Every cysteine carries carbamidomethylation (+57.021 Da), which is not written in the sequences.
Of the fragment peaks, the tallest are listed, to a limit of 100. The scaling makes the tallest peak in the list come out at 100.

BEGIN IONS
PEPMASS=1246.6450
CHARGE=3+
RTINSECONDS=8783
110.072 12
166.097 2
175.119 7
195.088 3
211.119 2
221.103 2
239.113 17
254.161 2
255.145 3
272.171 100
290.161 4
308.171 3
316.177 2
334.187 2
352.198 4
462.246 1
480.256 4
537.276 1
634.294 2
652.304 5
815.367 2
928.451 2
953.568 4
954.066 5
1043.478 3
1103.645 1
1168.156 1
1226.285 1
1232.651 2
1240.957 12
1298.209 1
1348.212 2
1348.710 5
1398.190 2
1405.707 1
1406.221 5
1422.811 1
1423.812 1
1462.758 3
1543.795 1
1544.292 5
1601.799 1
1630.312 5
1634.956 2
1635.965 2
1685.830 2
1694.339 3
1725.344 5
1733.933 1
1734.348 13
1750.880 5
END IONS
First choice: HTIQGDYIDTMEEIADLVGVRPNILPLVFTDPR
Confidence: 0.90
Modifications: none | Formula: C167H265N43O52S | Intensity explained: 69% | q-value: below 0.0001 | Protein: Flavin-containing monooxygenase 5 (Fmo5, P97872) | Location: 426-458 | Species: Mus musculus
Fragment matches: [(175.12, "y(1) +R"), (272.17, "y(2) +P"), (953.57, "y(17)++"), (239.11, "b(2) +HT"), (352.20, "b(3) +I"), (480.26, "b(4) +Q"), (537.28, "b(5) +G"), (652.30, "b(6) +D"), (815.37, "b(7) +Y"), (928.45, "b(8) +I"), (1043.48, "b(9) +D"), (254.16, "y(2)-H2O"), (255.15, "y(2)-NH3"), (221.10, "b(2)-H2O"), (334.19, "b(3)-H2O"), (462.25, "b(4)-H2O"), (634.29, "b(6)-H2O"), (211.12, "a(2)"), (1240.96, "precursor-NH3+++"), (110.07, "immonium H"), (954.07, "y(17)++ M+1")]

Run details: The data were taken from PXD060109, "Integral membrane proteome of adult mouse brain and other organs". Taxon: Mus musculus. The sample: genotype: wild type; material: bladder; extract: integral membrane fraction (carbonate-extracted); time: adult. Protease for the digest: trypsin.